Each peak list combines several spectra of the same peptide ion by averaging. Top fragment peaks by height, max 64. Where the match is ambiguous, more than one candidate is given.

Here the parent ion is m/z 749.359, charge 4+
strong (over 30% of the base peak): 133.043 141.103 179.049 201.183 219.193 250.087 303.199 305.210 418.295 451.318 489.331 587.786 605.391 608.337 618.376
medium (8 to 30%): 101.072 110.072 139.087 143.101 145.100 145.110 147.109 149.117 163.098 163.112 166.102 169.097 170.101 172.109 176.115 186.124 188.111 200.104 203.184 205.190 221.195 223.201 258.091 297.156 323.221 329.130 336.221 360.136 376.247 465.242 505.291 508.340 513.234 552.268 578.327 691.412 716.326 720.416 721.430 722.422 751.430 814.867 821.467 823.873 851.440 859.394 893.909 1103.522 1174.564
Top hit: [+304.2054]-C[+57.0215]LLC[+57.0215]HDAPC[+57.0215]SQAC[+57.0215]PAQTDPGK[+304.2054], 99%
Theoretical neutral mass: 2993.4077 Da | Matched intensity: 40% | Cleavages seen: 14 of 20 | Protein: NAD-dependent dihydropyrimidine dehydrogenase subunit PreT (preT, P76440) | Protein's organism: Escherichia coli
Fragment matches:
101.072 immonium Q
110.072 immonium H
133.043 immonium C(cam)
297.156 int(PAQ)
303.199 y(3) 2+
305.210 cleaved tag
329.130 int(APC[+57.0215])
360.136 int(QAC[+57.0215])
451.318 y(1)
465.242 b(1)
508.340 y(2)
513.234 int(PAQTD)
552.268 b(6) 2+
578.327 b(2)
587.786 b(7) 2+
605.391 y(3)
691.412 b(3)
716.326 b(9) 2+
720.416 y(4)
814.867 b(11)-H2O 2+
821.467 y(5)
823.873 b(11) 2+
851.440 b(4)
859.394 b(12) 2+
1103.522 b(6)
1174.564 b(7)

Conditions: Source species: Escherichia coli. Fragmentation technique: HCD.